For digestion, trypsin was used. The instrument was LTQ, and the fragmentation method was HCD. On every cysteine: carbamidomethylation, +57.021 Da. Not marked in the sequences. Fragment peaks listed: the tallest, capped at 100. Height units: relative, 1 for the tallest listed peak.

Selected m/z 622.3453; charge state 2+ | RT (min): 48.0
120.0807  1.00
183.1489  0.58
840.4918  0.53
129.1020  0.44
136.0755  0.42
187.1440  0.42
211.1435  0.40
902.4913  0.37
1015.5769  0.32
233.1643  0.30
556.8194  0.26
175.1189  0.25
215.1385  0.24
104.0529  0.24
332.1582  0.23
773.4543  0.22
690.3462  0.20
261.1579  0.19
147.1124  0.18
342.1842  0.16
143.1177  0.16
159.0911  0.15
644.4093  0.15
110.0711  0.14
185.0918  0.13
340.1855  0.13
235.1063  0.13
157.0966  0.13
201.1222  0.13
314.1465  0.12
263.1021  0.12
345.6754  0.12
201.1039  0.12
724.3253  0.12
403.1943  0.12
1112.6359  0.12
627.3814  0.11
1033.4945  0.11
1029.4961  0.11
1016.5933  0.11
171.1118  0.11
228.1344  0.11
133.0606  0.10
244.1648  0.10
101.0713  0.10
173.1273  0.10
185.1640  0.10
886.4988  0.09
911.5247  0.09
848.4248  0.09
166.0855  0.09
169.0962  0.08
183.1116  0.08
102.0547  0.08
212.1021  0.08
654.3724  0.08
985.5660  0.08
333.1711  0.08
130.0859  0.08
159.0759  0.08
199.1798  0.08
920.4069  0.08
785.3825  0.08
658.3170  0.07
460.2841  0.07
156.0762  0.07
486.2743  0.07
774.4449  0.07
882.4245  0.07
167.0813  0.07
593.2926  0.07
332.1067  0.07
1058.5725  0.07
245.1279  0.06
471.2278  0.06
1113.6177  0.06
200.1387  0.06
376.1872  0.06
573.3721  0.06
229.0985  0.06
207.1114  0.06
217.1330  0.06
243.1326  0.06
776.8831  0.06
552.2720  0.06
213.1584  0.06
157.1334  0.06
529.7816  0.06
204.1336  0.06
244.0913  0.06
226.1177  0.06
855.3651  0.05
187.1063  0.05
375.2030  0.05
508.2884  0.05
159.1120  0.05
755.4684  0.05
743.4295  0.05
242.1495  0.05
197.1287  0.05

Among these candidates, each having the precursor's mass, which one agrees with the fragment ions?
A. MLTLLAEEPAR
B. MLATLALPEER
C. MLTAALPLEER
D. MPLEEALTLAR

Best fit: D
The b and y ions that match come to 4 for A, 4 for B, 4 for C and 13 for D.

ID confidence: probable
Peaks accounted for: y8 (902.4913) | y9 (1015.5769) | y10^2 (556.8194) | y1 (175.1189) | Imm-M (104.0529) | y7 (773.4543) | b3 (342.1842) | y6 (644.4093) | a2 (201.1039) | y10 (1112.6359) | y6-NH3 (627.3814) | Imm-E (102.0547) | y4 (460.2841) | b4 (471.2278) | y5 (573.3721) | b2 (229.0985) | y9^2 (508.2884)